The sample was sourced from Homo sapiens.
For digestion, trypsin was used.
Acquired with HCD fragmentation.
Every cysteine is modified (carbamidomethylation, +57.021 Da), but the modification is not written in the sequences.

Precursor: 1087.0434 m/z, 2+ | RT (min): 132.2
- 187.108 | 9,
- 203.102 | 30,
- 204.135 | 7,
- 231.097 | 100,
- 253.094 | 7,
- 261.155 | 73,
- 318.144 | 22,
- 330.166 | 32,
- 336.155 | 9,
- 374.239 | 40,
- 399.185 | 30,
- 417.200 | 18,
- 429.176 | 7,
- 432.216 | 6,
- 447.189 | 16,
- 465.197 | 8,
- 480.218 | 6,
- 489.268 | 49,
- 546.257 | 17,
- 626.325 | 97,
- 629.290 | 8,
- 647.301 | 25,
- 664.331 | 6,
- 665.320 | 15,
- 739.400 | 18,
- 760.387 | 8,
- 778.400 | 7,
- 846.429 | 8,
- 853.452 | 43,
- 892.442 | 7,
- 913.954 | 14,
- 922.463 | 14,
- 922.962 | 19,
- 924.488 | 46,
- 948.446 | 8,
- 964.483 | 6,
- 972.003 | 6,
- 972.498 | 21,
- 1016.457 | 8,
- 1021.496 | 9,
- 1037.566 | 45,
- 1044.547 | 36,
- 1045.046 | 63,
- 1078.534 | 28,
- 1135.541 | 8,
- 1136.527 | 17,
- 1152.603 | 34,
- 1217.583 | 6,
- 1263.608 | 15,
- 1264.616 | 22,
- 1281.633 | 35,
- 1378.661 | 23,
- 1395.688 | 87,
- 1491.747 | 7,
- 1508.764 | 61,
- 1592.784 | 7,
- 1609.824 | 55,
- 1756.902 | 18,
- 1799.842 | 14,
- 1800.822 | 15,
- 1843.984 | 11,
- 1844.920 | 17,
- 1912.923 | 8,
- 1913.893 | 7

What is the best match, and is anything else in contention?
* TEVSFTLNEDLANIHDIGGK (99%)

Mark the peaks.
187.108 is y2-NH3; 203.102 is a2; 204.135 is y2; 231.097 is b2; 253.094 is internal HD; 261.155 is y3; 318.144 is internal SFT-H2O; 330.166 is b3; 336.155 is internal SFT; 374.239 is y4; 399.185 is b4-H2O; 417.200 is b4; 480.218 is internal NIHD; 489.268 is y5; 546.257 is b5-H2O; 626.325 is y6; 647.301 is b6-H2O; 665.320 is b6; 739.400 is y7; 760.387 is b7-H2O; 778.400 is b7; 853.452 is y8; 892.442 is b8; 913.954 is y17-NH3++; 922.463 is y17++; 922.962 is y17++ isotope; 924.488 is y9; 948.446 is b17-NH3++; 972.003 is y18++; 1021.496 is b9; 1037.566 is y10; 1078.534 is precursor-NH3++; 1136.527 is b10; 1152.603 is y11; 1264.616 is y12-NH3; 1281.633 is y12; 1378.661 is y13-NH3; 1395.688 is y13; 1491.747 is y14-NH3; 1508.764 is y14; 1592.784 is y15-NH3; 1609.824 is y15; 1756.902 is y16; 1799.842 is b16; 1912.923 is b17

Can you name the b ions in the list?
b2, b3, b4, b6, b7, b8, b9, b10, b16 and b17.